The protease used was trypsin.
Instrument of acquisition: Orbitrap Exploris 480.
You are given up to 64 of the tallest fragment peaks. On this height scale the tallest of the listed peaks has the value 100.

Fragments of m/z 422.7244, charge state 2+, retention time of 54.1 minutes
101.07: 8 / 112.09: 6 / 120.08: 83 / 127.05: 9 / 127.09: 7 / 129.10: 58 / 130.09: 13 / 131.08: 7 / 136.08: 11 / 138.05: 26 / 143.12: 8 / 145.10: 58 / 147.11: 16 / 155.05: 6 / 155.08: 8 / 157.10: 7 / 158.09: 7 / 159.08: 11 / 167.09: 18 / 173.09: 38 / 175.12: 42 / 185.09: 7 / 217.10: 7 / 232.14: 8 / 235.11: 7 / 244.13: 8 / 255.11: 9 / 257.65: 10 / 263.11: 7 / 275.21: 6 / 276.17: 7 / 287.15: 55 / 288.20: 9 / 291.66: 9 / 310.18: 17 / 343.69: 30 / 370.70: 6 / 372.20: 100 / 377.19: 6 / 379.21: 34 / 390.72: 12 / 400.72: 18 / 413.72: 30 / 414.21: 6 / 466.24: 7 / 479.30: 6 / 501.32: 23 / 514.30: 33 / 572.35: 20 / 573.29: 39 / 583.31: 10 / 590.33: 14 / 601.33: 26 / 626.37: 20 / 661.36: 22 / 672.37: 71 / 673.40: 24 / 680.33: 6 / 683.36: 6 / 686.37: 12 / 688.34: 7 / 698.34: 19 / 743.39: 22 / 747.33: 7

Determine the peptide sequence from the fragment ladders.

The precursor has m/z 422.7244 and charge 2+, which gives a neutral mass of 843.434 Da.

The y-ion series, read from the C-terminus, with a start of 19.018 (water plus a proton):
y1 175.12: +156.10 = R
y2 232.14: +57.02 = G
y3 379.21: +147.07 = F
y4 573.29: +194.08 = H(+57.02)
y5 686.37: +113.08 = L/I
y6 743.39: +57.02 = G
The whole peptide (MH+) lies 101.05 above the last y ion, matching T

b ladder, starting at 1.007 for a proton, read from the N-terminus:
b2 159.08: +158.07 = a gap (could be A + S, or G + T, in either order)
b ion 466.24: +307.16 = residues not identified by this step
From the last b ion to the whole peptide (MH+ - H2O): 360.19 = residues not identified by this step

The assignment is TGLH[Carbamidomethyl]FGR, and calculation gives its mass as 843.435 Da. These steps cannot tell L from I.

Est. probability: 90%
Ions assigned: 372.20 y6^2; 120.08 imm F; 287.15 y4^2; 175.12 y1; 573.29 y4; 379.21 y3; 343.69 y5^2; 413.72 p-H2O^2; 743.39 y6; 686.37 y5; 159.08 b2; 232.14 y2; 466.24 b4; 158.09 y1-NH3; 131.08 a2; 414.21 p-NH3^2; 112.09 imm R-NH3